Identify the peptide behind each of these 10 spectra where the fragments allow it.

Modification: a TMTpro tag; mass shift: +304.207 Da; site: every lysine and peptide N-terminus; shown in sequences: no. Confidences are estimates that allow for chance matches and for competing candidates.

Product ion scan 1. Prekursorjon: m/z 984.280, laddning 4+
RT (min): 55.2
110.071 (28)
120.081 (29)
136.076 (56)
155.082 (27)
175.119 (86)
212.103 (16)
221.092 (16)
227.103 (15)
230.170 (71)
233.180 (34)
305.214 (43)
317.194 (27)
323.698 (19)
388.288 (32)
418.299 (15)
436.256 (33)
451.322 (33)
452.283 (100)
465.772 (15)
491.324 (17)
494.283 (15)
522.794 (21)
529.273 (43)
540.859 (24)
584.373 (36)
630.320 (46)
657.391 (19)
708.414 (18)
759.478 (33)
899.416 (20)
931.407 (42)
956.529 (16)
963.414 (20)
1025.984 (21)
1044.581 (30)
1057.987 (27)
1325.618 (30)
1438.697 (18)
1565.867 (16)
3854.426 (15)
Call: MKLVSPETEASEESLQFNLEKPATGER via the M+1 peak 0.80; alternatively MKLVSPETEASEESLQ(+0.98)FNLEKPATGER 0.05
Either deamidation, or the instrument picked a heavier isotope.
Protein match: TP53-binding protein 1 (TP53BP1, Q12888)
Organism: Homo sapiens
Interpreted peaks (first sequence): F immonium 120.081, y1 175.119, whole tag 305.214, b1 436.256, b3²⁺ 491.324, b4²⁺ 540.859, b5²⁺ 584.373, y6 630.320, y11 1565.867

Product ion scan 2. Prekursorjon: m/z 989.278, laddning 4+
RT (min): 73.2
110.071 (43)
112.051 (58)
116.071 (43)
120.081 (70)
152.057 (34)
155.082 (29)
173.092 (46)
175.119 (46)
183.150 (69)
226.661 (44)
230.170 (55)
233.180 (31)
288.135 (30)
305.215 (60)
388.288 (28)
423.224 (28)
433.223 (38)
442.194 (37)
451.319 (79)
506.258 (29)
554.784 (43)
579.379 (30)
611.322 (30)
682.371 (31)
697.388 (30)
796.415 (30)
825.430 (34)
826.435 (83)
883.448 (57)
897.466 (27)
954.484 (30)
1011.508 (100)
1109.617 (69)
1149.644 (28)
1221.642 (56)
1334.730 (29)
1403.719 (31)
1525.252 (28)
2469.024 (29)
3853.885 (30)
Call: DYVNSLLVQGGVGSLPGTSNSM(+15.99)PPLDVENIQK via the M+1 peak 0.50
Interpreted peaks: whole tag 305.215, y1 451.319, y2 579.379, b3 682.371, b4 796.415, b5 883.448, b7 1109.617, y7 1149.644

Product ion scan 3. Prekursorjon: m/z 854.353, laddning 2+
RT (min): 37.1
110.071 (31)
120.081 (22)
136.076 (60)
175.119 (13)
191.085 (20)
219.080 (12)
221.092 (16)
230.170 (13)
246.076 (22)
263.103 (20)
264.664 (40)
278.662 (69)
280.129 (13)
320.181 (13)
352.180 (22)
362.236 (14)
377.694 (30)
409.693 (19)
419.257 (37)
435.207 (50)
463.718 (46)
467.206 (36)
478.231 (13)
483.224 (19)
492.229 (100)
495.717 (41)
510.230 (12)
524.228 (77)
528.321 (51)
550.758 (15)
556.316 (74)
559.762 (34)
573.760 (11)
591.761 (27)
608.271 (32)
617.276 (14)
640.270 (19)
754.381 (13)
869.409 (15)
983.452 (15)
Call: GGHM(+15.99)DDGGYSMNF 0.99
Explained intensity: 49%
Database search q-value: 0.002
Cleavage: one end was not made by the enzyme
Interpreted peaks: H immonium 110.071, F immonium 120.081, Y immonium 136.076, int SM-CO 191.085, int SM 219.080, int GY 221.092, y2-NH3 263.103, y2 280.129, b1 362.236, b2 419.257, b6²⁺ 467.206, b7²⁺ 495.717, b8²⁺ 524.228, a3 528.321, b3 556.316, b10-H2O²⁺ 640.270, b5-CH4SO 754.381, b6-CH4SO 869.409, b8-CH4SO 983.452

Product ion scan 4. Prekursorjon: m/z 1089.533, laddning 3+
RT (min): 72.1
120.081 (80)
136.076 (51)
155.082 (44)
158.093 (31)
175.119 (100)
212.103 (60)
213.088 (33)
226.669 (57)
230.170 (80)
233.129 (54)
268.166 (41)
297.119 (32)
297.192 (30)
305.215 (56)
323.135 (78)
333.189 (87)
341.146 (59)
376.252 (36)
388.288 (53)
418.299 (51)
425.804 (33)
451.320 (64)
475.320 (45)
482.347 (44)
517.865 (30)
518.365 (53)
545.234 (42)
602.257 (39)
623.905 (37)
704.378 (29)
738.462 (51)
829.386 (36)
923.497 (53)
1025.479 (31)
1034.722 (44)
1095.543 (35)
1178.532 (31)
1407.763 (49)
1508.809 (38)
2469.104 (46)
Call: KLLAPDM(+15.99)FTESDDMFAAYFDSAR via the M+1 peak 0.85
Explained intensity: 37%
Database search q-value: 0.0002
Protein match: Serine/threonine-protein kinase PRP4 homolog (PRP4K, Q13523)
Organism: Homo sapiens
Interpreted peaks: F immonium 120.081, Y immonium 136.076, y1-NH3 158.093, y1 175.119, whole tag 305.215, y3 333.189, b2²⁺ 425.804, b3²⁺ 482.347, b4²⁺ 517.865, b4²⁺ M+1 518.365, b6²⁺ 623.905, y7 829.386, b4 1034.722, y10 1178.532

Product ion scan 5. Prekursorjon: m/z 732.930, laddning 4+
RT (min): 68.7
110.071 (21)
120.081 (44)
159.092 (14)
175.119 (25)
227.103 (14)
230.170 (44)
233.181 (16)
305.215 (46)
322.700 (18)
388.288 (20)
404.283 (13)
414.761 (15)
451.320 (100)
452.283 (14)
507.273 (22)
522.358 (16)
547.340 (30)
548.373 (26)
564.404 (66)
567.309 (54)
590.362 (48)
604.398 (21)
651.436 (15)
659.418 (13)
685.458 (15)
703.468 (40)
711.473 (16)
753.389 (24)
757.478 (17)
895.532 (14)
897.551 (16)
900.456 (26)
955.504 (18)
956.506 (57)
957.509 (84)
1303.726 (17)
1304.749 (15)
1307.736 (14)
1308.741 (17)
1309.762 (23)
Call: ELPLAADALTFAEVSKDPK via the M+1 peak 0.60
Interpreted peaks: F immonium 120.081, whole tag 305.215, y1 451.320, b2 547.340, y2 548.373, b4 757.478

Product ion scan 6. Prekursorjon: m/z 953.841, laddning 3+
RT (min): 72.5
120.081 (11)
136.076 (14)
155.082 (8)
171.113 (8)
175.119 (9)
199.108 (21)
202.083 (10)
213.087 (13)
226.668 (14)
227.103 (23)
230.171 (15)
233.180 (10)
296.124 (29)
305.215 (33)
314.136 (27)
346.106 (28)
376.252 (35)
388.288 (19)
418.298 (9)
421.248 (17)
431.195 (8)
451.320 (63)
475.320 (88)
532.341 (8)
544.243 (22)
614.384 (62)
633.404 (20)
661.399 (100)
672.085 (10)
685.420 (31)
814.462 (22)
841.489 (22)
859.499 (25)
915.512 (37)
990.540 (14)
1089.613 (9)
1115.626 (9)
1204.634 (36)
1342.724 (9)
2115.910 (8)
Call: AVWPTMVDINSPESLTEAYK 0.99
Explained intensity: 79%
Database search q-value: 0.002
Protein match: Peroxisomal acyl-coenzyme A oxidase 1 (ACOX1, Q15067)
Organism: Homo sapiens
Cleavage: one end was not made by the enzyme
Interpreted peaks: Y immonium 136.076, int PT-CO 171.113, int PT 199.108, int NS 202.083, int PE 227.103, int SPE-H2O 296.124, whole tag 305.215, int SPE 314.136, b1 376.252, y1 451.320, b2 475.320, int PTMVD 544.243, y2 614.384, a3 633.404, b3 661.399, y3 685.420, y4 814.462, b5-H2O 841.489, b5 859.499, y5 915.512, b6 990.540, b7 1089.613, y7 1115.626, b8 1204.634

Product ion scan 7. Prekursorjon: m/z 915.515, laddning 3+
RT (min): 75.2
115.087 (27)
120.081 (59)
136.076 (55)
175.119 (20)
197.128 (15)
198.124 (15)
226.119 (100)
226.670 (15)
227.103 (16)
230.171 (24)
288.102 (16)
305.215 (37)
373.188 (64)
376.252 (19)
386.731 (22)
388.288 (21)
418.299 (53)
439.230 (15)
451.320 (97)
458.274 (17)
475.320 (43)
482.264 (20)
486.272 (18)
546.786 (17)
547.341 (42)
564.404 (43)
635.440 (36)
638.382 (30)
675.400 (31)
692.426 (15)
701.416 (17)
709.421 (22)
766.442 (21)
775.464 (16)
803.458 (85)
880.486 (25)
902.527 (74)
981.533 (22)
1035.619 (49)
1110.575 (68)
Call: LGYAGNTEPQFIIPSCIAIK via the M+1 peak 0.98
Explained intensity: 63%
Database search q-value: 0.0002
Protein match: Actin-related protein 3 (ACTR3, P61158)
Organism: Homo sapiens
Interpreted peaks: F immonium 120.081, Y immonium 136.076, int PQ-CO 198.124, int PQ 226.119, int EP 227.103, int PSC 288.102, whole tag 305.215, int PQF 373.188, b1 418.299, y1 451.320, b2 475.320, int PQFI 486.272, y2 564.404, y3 635.440, b3 638.382, b4 709.421, b5 766.442, b6 880.486, b7 981.533, y7 1035.619, b8 1110.575

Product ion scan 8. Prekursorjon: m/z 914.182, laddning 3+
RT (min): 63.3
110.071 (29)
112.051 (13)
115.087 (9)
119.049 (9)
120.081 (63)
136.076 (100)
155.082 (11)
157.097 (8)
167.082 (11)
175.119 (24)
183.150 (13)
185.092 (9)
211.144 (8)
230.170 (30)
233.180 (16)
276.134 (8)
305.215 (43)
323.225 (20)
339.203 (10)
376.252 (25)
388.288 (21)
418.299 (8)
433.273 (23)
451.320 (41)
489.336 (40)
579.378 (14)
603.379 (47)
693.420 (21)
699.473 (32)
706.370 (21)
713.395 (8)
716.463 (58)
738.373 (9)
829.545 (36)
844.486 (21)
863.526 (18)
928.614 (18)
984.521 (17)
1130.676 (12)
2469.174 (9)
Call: QLGIIVSDFQPSSQAGLNQK via the M+2 peak 0.95
Explained intensity: 42%
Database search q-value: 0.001
Protein match: Mediator of RNA polymerase II transcription subunit 10 (MED10, Q9BTT4)
Organism: Homo sapiens
Interpreted peaks: F immonium 120.081, whole tag 305.215, b1 433.273, y1 451.320, y2 579.378, b3 603.379, y3 693.420, b4 716.463, b5 829.545, y5 863.526, b6 928.614, b8 1130.676

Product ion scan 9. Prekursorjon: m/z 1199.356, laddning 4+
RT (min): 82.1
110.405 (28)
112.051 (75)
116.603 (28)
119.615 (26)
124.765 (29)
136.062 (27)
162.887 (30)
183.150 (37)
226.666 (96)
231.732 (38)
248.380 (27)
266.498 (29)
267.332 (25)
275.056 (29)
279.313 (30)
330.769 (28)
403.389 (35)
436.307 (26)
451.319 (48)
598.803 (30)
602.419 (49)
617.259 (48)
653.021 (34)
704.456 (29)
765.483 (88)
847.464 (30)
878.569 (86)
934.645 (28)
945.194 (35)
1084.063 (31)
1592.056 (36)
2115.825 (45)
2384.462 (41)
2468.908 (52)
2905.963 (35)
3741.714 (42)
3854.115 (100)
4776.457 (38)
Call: ALLYLPIAPEVEDPEENPYGPPPDAVQTSLM(+15.99)DEGASSEK via the M+1 peak 0.50; alternatively ALLYLPIAPEVEDPEEN(+0.98)PYGPPPDAVQTSLM(+15.99)DEGASSEK 0.05
Either deamidation, or the instrument picked a heavier isotope.
Interpreted peaks (first sequence): y1 451.319, b3 602.419, b4 765.483, b5 878.569

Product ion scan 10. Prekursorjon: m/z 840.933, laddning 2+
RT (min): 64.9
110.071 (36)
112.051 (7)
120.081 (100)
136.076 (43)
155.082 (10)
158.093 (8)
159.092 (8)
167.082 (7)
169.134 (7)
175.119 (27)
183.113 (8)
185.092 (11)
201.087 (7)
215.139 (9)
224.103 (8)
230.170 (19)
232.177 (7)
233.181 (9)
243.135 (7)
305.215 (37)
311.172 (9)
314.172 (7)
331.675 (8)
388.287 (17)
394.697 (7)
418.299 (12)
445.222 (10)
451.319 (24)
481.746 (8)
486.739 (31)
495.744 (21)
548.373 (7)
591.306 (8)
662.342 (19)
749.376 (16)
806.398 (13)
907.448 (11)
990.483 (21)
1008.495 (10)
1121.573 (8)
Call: DGNASGTTLLEALD 0.99
Explained intensity: 22%
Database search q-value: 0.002
Cleavage: one end was not made by the enzyme
Interpreted peaks: whole tag 305.215, b3 591.306, b4 662.342, b5 749.376, b6 806.398, b7 907.448, b8-H2O 990.483, b8 1008.495, b9 1121.573

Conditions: The biological material was derived from Homo sapiens. Experimental condition: strain: LNCaP; material: nuclear lysate. Peptides were produced with trypsin as the protease. The peptide ions were fragmented by HCD; the mass spectrometer was Orbitrap Exploris 480.